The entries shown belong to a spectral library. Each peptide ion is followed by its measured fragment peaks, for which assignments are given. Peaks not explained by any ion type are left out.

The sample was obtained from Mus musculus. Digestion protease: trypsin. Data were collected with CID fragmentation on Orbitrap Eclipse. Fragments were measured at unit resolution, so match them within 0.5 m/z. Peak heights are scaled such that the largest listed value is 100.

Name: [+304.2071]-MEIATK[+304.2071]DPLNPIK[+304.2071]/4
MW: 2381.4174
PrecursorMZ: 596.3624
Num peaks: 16
331.2 39 y3++
388.3 47 y4++
451.5 61 y1+
493.4 12 y6++
564.4 30 y2+
607.1 13 y11+++
641.8 26 b6++
660.5 14 b3-H2O+
661.4 81 y3+
662.5 4 y3+ isotope
678.2 6 b3+
699.5 74 b7++
749.4 4 b4+
775.4 13 y4+
804.6 81 b9++
861.5 100 b10++
Certainty: 0.99